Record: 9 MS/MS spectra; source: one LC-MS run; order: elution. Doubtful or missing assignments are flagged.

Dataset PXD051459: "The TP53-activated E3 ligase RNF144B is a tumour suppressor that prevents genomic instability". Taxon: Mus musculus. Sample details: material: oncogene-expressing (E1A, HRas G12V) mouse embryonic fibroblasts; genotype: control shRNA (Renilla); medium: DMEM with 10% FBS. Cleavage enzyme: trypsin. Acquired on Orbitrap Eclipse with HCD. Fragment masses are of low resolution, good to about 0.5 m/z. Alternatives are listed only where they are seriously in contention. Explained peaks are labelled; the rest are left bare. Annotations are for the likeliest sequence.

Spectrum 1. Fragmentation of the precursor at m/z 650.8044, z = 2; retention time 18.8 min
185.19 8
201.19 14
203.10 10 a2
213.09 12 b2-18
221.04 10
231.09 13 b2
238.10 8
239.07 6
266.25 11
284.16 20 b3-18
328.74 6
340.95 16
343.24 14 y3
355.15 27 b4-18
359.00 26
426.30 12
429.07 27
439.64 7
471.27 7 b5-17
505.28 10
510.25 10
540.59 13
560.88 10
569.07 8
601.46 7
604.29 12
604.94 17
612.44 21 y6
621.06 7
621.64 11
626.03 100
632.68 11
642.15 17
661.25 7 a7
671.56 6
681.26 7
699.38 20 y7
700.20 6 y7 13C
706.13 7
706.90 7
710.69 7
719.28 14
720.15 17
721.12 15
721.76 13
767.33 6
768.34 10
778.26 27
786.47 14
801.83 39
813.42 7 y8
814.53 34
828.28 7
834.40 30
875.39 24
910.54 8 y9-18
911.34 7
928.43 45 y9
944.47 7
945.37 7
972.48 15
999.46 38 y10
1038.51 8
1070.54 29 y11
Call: ETAAN(deam)NSGPDPVK (70%); or ETAANN(deam)SGPDPVK (30%)
Too few site-determining ions to place the modification firmly.

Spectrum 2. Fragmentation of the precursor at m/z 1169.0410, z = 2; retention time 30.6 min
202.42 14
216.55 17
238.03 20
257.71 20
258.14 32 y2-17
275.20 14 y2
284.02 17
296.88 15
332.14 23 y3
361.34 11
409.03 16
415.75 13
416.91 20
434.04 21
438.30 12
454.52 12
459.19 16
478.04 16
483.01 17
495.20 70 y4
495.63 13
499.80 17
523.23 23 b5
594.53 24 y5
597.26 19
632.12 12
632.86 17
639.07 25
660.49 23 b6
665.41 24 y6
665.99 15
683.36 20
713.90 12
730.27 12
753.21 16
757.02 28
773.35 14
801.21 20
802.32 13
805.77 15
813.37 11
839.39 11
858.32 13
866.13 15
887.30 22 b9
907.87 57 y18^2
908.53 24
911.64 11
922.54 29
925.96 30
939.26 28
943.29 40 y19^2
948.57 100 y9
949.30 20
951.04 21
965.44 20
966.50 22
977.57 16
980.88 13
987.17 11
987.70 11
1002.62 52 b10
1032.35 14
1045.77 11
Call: NSSYAHGGLDSN(deam)GKPADAVYGQK (85%); or something unlisted (15%)
PTMs: deamidation on N12 | Error: +0.2 ppm | Share of listed intensity explained: 37% | Bond coverage: 11 of 22

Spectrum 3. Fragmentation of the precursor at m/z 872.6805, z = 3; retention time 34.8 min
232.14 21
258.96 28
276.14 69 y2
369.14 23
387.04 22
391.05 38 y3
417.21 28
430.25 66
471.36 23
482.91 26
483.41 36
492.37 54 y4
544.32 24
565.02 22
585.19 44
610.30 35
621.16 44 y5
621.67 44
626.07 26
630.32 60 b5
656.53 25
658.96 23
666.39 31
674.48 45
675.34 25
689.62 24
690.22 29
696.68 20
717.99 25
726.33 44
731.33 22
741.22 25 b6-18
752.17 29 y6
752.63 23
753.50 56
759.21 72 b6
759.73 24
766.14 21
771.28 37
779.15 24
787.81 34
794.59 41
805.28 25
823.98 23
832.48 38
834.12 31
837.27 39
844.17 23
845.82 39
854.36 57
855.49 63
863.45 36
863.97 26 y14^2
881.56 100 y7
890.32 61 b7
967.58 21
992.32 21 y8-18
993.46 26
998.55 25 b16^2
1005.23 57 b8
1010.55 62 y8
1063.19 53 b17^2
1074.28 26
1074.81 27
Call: ESRQEEMN(deam)SQQEEEEMETDTR (80%); or ESRQEEMNSQQ(deam)EEEEMETDTR (10%)
Too few site-determining ions to place the modification firmly.

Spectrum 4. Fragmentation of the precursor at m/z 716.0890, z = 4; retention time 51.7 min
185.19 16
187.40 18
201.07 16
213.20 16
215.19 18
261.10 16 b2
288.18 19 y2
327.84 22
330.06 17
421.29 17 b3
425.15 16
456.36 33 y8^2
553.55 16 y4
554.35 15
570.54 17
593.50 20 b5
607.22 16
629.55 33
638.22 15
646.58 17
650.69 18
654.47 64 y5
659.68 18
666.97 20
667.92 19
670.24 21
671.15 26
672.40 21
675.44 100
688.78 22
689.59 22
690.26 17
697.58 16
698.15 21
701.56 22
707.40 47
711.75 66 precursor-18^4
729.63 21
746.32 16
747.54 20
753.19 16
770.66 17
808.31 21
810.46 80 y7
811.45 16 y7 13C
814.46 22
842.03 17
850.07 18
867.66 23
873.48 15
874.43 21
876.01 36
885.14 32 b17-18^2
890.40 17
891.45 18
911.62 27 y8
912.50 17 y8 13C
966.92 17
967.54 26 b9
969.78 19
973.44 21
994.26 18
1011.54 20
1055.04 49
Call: YPC(cam)ATSDTANPHSPLSSYTGVTQHLR as its M+1 isotope (99%)
PTMs: carbamidomethylation on C3 | Share of listed intensity explained: 29% | Bond coverage: 9 of 25

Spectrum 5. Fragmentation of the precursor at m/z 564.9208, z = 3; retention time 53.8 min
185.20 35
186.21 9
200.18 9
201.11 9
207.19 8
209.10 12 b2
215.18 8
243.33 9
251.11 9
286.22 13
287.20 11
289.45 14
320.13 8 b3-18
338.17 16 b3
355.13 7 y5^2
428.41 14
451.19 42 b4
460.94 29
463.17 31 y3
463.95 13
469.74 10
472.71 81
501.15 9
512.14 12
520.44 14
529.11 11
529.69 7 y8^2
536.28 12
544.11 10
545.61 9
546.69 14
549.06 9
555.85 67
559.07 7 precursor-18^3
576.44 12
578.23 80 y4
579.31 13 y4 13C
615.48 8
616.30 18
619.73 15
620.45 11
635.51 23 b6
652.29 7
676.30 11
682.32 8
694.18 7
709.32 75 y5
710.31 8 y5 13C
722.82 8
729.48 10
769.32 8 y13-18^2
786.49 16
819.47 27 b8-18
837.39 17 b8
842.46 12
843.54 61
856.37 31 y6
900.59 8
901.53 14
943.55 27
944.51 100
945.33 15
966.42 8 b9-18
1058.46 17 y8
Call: HAELIAN(deam)SFMDQC(cam)R (95%)
PTMs: deamidation on N7 and carbamidomethylation on C13 | Error: +0.6 ppm | Share of listed intensity explained: 35% | Bond coverage: 8 of 13

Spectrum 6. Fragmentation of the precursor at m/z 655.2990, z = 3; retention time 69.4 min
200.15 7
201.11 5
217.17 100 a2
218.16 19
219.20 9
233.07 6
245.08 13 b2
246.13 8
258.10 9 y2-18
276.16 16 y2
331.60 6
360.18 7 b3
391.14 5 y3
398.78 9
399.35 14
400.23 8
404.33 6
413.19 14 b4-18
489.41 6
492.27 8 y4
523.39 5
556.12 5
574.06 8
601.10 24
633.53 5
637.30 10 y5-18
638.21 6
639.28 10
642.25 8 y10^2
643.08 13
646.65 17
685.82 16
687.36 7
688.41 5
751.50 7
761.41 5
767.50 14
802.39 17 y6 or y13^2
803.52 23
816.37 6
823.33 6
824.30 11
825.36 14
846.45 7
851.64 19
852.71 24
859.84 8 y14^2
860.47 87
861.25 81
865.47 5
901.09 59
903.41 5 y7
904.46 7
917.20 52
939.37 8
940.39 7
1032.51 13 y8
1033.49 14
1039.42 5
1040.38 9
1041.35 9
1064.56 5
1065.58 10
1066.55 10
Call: MIDAYSHLETFYTDEK as its M+1 isotope (99%)
PTMs: none | Share of listed intensity explained: 24% | Bond coverage: 8 of 15

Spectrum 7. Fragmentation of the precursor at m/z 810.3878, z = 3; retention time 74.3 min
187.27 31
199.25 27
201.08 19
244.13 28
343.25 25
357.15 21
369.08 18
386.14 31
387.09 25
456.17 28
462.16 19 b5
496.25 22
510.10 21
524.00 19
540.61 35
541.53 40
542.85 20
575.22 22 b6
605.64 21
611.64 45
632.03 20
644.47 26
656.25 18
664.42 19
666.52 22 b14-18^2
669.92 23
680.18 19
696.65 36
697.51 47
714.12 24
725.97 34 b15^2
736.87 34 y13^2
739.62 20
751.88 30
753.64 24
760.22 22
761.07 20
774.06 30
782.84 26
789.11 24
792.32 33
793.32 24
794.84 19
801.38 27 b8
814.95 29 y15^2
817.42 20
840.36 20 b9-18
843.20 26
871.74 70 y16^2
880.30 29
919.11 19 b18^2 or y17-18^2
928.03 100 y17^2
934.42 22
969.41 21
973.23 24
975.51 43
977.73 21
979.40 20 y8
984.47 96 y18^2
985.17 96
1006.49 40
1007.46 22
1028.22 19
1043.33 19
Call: AGSN(deam)MLLIGVHGPTTPC(cam)EEVSMK (65%); or something unlisted (35%)

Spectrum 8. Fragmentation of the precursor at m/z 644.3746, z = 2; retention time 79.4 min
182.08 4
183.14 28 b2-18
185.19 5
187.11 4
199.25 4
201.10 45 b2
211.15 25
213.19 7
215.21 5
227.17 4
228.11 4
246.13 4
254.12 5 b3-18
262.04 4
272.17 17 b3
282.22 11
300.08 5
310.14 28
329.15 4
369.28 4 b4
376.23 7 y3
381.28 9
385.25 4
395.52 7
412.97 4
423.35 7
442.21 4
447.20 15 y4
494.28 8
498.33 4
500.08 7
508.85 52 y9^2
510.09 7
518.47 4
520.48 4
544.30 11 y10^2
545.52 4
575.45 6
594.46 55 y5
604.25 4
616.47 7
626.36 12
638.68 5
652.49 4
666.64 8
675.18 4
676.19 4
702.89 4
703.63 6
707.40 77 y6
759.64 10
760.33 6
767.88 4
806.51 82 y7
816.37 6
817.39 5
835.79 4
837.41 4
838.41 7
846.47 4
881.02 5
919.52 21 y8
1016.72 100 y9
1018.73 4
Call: SIAPIVIFASNR (99%)
PTMs: none | Error: -0.0 ppm | Share of listed intensity explained: 62% | Bond coverage: 8 of 11

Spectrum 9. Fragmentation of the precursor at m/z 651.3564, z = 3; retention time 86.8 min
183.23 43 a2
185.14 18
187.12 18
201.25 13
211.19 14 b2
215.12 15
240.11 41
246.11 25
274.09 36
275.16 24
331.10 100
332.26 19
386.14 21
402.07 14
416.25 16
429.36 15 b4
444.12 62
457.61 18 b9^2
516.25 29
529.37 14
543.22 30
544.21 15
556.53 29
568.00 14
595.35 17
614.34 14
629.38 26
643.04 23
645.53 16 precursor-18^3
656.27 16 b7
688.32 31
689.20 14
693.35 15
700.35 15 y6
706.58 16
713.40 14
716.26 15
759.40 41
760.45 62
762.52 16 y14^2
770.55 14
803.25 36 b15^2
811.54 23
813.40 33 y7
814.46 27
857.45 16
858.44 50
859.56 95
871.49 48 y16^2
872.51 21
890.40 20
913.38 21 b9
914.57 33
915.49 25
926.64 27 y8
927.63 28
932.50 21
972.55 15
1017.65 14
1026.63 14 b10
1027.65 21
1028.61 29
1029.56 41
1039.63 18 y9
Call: PISMVGAEQLLLDTHSLK (99%)
PTMs: none | Error: +1.3 ppm | Share of listed intensity explained: 21% | Bond coverage: 8 of 17